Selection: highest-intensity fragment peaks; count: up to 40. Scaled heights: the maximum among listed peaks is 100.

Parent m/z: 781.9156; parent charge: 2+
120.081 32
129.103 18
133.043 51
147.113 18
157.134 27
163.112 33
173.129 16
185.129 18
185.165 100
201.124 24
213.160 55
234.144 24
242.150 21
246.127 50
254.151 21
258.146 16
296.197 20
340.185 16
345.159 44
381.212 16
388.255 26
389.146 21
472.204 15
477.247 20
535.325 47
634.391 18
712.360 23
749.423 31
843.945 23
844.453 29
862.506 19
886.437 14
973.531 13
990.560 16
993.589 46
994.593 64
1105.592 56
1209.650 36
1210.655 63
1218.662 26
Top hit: ALC(+57.02)IDQLDVFLQK
Confidence: 0.99
Modified residues: carbamidomethylation on C3
Chemical formula: C70H115N17O21S
Precursor error: -0.5 ppm
Matched intensity: 42%
Cleavages seen: 10 of 12
Species: Homo sapiens
Residues the ladder does not order: A1-L2, L11-Q12
Identified fragments:
120.081 32 F immonium
129.103 18 y1-H2O
133.043 51 C(cam) immonium
147.113 18 y1
157.134 27 a2
163.112 33 ?
173.129 16 ?
185.129 18 b2
185.165 100 ?
201.124 24 ?
213.160 55 ?
234.144 24 ?
242.150 21 ?
246.127 50 ?
254.151 21 ?
258.146 16 y2-NH3
296.197 20 ?
340.185 16 ?
345.159 44 b3
381.212 16 ?
388.255 26 y3
389.146 21 C(+57.02)ID internal
472.204 15 DQLD internal
477.247 20 ?
535.325 47 y4
634.391 18 y5
712.360 23 ?
749.423 31 y6
843.945 23 ?
844.453 29 ?
862.506 19 y7
886.437 14 ?
973.531 13 y8-NH3
990.560 16 y8
993.589 46 ?
994.593 64 ?
1105.592 56 y9
1209.650 36 ?
1210.655 63 ?
1218.662 26 y10

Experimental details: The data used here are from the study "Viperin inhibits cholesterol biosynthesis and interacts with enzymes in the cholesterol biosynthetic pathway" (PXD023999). The sample was taken from Homo sapiens. The sample: strain: HEK293T; material: cells; genotype: 3x-FLAG empty vector; treatment: anti-FLAG pull-down; extract: anti-FLAG immunoprecipitation. Cleaved with trypsin. The fragmentation method was HCD, and the measurements were made on Orbitrap Fusion.